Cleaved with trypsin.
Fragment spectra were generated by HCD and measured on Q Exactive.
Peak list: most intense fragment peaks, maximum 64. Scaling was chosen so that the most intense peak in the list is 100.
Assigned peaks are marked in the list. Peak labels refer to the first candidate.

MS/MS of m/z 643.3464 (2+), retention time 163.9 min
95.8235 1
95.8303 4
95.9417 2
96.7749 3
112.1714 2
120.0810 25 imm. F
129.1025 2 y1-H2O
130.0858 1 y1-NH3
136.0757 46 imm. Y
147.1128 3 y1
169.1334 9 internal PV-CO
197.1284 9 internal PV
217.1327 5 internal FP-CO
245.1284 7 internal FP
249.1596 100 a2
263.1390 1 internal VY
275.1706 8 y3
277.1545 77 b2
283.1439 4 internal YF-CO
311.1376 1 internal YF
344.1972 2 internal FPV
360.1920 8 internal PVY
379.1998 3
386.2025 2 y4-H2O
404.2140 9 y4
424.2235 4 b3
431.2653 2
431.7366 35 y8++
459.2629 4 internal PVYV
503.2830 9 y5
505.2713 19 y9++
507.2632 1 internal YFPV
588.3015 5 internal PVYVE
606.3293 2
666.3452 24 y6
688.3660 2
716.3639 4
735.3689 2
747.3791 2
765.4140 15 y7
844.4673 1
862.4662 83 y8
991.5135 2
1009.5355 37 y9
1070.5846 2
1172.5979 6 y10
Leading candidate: IYFPVYVEGAK
Confidence: 99%
PTMs: none | Molecular formula: C64H92N12O16 | Mass error: +2.2 ppm | Share of listed intensity explained: 94% | Residues the ladder does not order: G9-A10